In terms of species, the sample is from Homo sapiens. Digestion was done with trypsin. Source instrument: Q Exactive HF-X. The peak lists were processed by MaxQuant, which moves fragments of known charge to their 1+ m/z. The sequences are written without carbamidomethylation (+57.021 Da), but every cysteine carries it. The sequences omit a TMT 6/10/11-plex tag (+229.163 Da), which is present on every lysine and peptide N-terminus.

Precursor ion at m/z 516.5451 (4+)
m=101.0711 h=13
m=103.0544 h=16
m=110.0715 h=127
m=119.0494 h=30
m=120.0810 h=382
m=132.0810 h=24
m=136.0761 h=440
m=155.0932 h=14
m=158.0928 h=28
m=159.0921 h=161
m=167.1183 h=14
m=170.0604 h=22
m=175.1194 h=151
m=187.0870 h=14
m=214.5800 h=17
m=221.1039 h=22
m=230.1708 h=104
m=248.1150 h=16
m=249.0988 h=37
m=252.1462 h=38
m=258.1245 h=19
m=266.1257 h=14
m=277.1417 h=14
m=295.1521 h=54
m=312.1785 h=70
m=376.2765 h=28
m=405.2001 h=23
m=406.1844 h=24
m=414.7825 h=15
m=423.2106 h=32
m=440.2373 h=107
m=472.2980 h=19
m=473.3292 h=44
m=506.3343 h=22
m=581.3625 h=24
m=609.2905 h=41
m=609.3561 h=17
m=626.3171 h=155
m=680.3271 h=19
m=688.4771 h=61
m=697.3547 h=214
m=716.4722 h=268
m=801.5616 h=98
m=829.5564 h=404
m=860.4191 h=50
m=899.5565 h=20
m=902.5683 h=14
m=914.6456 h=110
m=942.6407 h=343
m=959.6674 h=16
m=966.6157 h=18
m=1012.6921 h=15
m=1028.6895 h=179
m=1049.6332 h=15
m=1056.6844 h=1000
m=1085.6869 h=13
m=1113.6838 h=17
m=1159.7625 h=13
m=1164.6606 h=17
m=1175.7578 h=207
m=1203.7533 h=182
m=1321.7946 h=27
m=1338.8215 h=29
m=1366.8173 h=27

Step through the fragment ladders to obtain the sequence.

With a charge of 4+, the precursor at m/z 516.5451 amounts to 2062.151 Da as a neutral molecule.

y ions, from the C-terminus, starting at water plus a proton (19.018):
y1 175.1194: +156.1016 = R
y2 312.1785: +137.0591 = H
y3 440.2373: +128.0588 = Q
y4 626.3171: +186.0798 = W
y5 697.3547: +71.0376 = A
y6 860.4191: +163.0644 = Y
MH+ exceeds the last y ion by 1202.74, corresponding to an unread stretch

Stepping through the b ions from the N-terminus, beginning from a proton (1.007):
b2 716.4722: +715.4649 = a gap that could be E + K(+229.16), after taking off the terminal +229.16
b3 829.5564: +113.0842 = L/I
b4 942.6407: +113.0843 = L/I
b5 1056.6844: +114.0437 = N
b6 1203.7533: +147.0689 = F
b7 1366.8173: +163.0640 = Y

Combined: [715.4649 Da]LLNFYAWQHR. These steps give only the mass of each gap. L = Leu or Ile.

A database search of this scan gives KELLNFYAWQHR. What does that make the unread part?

[TMT6plex]-K[TMT6plex]E accounts for the 715.4649 gap (calc. 715.463).
Its calculated mass is 2062.152 Da, and the precursor gives 2062.151.

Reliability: 0.99
Fragment ions:
- 175.1194: y(1)
- 312.1785: y(2)
- 440.2373: y(3)
- 626.3171: y(4)
- 697.3547: y(5)
- 860.4191: y(6)
- 716.4722: b(2)
- 829.5564: b(3)
- 942.6407: b(4)
- 1056.6844: b(5)
- 1203.7533: b(6)
- 1366.8173: b(7)
- 158.0928: y(1)-NH3
- 295.1521: y(2)-NH3
- 423.2106: y(3)-NH3
- 609.2905: y(4)-NH3
- 680.3271: y(5)-NH3
- 688.4771: a(2)
- 801.5616: a(3)
- 914.6456: a(4)
- 1028.6895: a(5)
- 1175.7578: a(6)
- 1338.8215: a(7)
- 258.1245: internal-AW
- 266.1257: internal-QH
- 101.0711: immonium Q
- 110.0715: immonium H
- 120.0810: immonium F
- 136.0761: immonium Y
- 159.0921: immonium W
- 230.1708: tag ion